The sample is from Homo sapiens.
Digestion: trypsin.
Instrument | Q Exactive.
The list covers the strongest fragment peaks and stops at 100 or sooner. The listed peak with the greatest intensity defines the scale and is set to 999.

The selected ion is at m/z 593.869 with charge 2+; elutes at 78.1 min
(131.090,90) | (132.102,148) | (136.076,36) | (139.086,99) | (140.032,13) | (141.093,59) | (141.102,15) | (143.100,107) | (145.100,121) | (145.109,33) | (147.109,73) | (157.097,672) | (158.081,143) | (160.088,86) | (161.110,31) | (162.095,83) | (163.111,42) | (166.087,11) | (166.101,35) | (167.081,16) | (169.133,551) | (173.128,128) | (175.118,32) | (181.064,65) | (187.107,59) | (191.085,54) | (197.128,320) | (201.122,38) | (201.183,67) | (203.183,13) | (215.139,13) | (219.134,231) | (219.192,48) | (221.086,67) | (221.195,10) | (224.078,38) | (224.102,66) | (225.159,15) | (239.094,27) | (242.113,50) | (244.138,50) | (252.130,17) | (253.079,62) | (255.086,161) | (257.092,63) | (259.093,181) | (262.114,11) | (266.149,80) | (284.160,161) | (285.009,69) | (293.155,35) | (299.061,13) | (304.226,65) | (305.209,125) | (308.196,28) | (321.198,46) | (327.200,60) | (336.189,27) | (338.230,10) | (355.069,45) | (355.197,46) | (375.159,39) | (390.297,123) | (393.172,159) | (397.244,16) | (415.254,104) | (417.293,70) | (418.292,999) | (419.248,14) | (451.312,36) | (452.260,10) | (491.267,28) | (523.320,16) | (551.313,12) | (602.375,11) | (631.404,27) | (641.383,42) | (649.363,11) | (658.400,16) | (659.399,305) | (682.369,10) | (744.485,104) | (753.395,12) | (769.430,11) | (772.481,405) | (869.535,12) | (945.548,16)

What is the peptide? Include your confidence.
(itraq8)-LPSGLPVSL (confidence 99%)

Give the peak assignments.
132.102 = y1, 201.122 = y2-H2O, 219.134 = y2, 224.102 = internal PSG-H2O, 242.113 = internal PSG, 266.149 = internal PVS-H2O, 284.160 = internal PVS, 305.209 = intact tag, 355.197 = internal PSGL, 390.297 = a1, 397.244 = y4-H2O, 415.254 = y4, 418.292 = b1, 551.313 = internal PSGLPV, 602.375 = b3, 631.404 = a4, 641.383 = b4-H2O, 659.399 = b4, 744.485 = a5, 769.430 = y8, 772.481 = b5, 869.535 = b6

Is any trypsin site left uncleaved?
Missed cleavages: none.